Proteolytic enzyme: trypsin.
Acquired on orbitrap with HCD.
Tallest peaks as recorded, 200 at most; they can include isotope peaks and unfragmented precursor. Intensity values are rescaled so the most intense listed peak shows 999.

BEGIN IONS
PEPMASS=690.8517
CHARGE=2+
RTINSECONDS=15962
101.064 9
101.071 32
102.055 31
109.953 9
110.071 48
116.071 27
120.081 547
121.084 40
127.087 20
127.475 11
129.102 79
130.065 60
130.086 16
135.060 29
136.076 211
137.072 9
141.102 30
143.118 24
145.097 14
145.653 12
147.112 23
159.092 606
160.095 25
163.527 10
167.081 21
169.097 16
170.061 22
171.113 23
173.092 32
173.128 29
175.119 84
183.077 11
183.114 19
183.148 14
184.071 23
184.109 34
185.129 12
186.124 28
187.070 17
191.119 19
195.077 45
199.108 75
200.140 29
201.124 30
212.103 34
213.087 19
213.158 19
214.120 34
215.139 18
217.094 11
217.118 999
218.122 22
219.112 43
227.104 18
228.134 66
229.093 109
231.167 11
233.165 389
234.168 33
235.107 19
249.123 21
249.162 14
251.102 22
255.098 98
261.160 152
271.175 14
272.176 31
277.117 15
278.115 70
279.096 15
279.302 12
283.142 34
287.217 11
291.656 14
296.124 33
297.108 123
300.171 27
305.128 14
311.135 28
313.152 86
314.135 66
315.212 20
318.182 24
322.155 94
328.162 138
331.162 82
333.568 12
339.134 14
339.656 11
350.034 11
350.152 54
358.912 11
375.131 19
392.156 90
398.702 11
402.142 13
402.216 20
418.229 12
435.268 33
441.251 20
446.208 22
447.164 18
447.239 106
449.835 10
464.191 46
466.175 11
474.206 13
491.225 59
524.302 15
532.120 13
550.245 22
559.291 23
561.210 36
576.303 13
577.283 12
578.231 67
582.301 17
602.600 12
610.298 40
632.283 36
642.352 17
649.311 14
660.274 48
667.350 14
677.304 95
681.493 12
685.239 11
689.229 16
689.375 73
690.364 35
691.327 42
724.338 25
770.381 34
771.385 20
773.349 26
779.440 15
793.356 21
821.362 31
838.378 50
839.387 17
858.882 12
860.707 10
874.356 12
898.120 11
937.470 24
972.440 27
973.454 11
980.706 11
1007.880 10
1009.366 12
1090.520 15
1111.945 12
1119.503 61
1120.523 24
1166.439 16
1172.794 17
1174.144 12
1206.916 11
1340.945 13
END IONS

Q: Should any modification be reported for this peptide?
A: No, there is none to report.

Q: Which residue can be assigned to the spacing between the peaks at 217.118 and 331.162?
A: Gap of 114.044 observed, consistent with residue mass 114.043 for asparagine (N).

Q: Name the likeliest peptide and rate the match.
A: FIWYNNVINPT - very high

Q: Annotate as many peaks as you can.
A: 102.06 -> y_1-H2O | 120.08 -> F immonium | 121.08 -> F immonium M+1 | 136.08 -> Y immonium | 159.09 -> W immonium | 160.10 -> W immonium M+1 | 184.11 -> internal-NP-CO | 186.12 -> internal-NV-CO | 199.11 -> y_2-H2O | 200.14 -> internal-IN-CO | 212.10 -> internal-NP | 213.16 -> internal-VI | 214.12 -> internal-NV | 217.12 -> y_2 | 218.12 -> y_2 M+1 | 228.13 -> internal-IN | 229.09 -> internal-NN | 233.17 -> a_2 | 234.17 -> a_2 M+1 | 261.16 -> b_2 | 272.18 -> internal-IW-CO | 278.12 -> internal-YN | 300.17 -> internal-IW | 313.15 -> y_3-H2O | 314.14 -> y_3-NH3 | 322.16 -> internal-WY-CO | 328.16 -> internal-NNV | 331.16 -> y_3 | 350.15 -> internal-WY | 392.16 -> internal-YNN | 447.24 -> b_3 | 464.19 -> internal-WYN | 491.23 -> internal-YNNV | 610.30 -> b_4 | 724.34 -> b_5 | 821.36 -> b_6-NH3 | 838.38 -> b_6 | 839.39 -> b_6 M+1 | 937.47 -> b_7 | 1120.52 -> y_9